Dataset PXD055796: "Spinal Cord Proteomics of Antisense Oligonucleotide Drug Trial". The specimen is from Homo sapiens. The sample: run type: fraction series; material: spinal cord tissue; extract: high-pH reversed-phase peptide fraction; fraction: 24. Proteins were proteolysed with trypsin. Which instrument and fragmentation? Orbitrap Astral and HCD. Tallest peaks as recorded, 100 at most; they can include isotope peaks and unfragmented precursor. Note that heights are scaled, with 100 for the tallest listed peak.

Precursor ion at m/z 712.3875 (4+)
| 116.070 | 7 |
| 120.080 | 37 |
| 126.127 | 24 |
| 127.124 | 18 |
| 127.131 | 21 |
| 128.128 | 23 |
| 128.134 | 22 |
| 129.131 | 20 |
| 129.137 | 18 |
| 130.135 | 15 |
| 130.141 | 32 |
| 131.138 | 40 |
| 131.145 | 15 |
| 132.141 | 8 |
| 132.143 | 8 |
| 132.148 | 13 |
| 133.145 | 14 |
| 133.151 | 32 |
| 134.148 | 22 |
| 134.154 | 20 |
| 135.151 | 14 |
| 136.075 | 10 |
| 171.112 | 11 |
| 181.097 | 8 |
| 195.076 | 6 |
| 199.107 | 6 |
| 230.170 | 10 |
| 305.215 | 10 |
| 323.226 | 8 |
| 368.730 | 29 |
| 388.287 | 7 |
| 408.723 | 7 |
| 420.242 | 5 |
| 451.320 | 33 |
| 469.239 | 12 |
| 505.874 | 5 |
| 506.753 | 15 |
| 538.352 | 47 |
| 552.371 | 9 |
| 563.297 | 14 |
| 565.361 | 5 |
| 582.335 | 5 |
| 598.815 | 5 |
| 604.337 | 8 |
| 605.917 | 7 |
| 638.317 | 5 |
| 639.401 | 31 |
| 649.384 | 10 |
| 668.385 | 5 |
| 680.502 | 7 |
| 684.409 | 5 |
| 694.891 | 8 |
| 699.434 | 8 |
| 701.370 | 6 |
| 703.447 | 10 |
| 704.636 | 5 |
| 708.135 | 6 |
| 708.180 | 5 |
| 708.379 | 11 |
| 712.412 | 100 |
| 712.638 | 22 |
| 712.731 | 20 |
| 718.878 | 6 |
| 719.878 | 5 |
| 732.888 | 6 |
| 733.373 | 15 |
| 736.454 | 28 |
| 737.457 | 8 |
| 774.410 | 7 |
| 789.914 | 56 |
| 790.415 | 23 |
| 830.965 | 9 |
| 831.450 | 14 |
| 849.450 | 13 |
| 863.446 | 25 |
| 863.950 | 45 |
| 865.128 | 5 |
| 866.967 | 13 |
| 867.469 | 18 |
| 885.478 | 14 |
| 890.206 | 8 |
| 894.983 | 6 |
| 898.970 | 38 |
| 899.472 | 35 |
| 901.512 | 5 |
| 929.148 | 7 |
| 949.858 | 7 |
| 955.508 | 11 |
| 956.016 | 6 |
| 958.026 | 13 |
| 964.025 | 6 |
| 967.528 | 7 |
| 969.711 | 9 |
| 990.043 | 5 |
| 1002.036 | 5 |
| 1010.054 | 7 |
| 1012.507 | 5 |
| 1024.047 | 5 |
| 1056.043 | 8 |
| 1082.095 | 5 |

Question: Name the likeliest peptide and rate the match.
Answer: [+304.2071]-DM[+15.9949]AAFNERPIIFALSNPTSK[+304.2071]
Estimated probability: 99%
Also possible: n/a

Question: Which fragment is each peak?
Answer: 451.320 [y1], 538.352 [y2], 639.401 [y3], 736.454 [y4], 368.730 [y4++], 420.242 [b1], 638.317 [b3], 733.373 [b10++], 789.914 [b11++], 863.446 [b12++], 898.970 [b13++], 955.508 [b14++], 1056.043 [b16++], 708.135 [precursor-NH3++++], 120.080 [imm(F)], 305.215 [cleaved tag], 126.127 [reporter], 127.124 [reporter], 127.131 [reporter], 128.128 [reporter], 128.134 [reporter], 129.131 [reporter], 129.137 [reporter], 130.135 [reporter], 130.141 [reporter], 131.138 [reporter], 131.145 [reporter], 132.141 [reporter], 132.143 [reporter], 132.148 [reporter], 133.145 [reporter], 133.151 [reporter], 134.148 [reporter], 134.154 [reporter], 135.151 [reporter], 737.457 [y4 M+1], 790.415 [b11++ M+1], 863.950 [b12++ M+1], 899.472 [b13++ M+1], 956.016 [b14++ M+1]

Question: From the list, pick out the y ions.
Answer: y1, y2, y3 and y4.

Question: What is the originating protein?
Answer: NADP-dependent malic enzyme (ME1, P48163), residues 393 to 412.